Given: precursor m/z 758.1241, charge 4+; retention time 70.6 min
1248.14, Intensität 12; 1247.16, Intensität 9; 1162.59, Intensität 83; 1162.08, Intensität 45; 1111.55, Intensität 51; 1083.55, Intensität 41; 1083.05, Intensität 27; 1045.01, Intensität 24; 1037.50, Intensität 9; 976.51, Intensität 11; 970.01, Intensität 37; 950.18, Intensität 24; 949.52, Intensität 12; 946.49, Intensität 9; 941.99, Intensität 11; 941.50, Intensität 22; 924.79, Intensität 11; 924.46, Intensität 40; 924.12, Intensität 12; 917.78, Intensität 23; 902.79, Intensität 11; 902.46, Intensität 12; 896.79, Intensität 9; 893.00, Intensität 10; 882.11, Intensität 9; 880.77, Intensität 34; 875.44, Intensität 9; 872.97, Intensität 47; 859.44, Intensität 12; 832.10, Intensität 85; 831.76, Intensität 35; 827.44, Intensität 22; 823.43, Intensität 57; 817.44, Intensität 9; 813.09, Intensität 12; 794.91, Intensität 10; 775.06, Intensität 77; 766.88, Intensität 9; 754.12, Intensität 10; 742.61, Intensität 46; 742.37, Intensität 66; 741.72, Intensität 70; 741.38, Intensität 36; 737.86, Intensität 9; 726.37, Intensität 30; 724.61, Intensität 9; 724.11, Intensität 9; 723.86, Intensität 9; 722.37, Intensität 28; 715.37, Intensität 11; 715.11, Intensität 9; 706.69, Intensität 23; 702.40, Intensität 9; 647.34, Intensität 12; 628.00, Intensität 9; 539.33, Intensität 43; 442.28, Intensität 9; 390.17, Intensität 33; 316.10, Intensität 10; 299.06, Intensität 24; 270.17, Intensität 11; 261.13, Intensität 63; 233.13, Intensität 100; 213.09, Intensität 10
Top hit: M[Oxidation]LEM[Oxidation]GITGPEGHVLSRPEELEAEAVFR (prob. 90%)
Calculated mass: 3028.4634 Da
Explained intensity: 59%
Bond coverage: 11 of 26
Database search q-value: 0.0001
Order not fixed by the main ion series: M1-L2, G5-I6, P9-E10, S15-R27
Matched peaks: y13²⁺ (766.88) | y14²⁺ (823.43) | y15²⁺ (872.97) | y16²⁺ (941.50) | y16³⁺ (628.00) | y17²⁺ (970.01) | y19²⁺ (1083.05) | y19³⁺ (722.37) | y20²⁺ (1111.55) | y20³⁺ (741.38) | y21²⁺ (1162.08) | y21³⁺ (775.06) | y23³⁺ (831.76) | y24³⁺ (880.77) | b2 (261.13) | b3 (390.17) | a2 (233.13) | y20³⁺ M+1 (741.72) | y23³⁺ M+1 (832.10) | y19²⁺ M+1 (1083.55) | y21²⁺ M+1 (1162.59)

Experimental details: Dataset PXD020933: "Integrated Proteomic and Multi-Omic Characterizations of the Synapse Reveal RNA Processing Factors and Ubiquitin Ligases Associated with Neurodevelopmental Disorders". Organisms in this study: Homo sapiens and Mus musculus. Digestion of the proteins employed trypsin. Instrument: Q Exactive, HCD.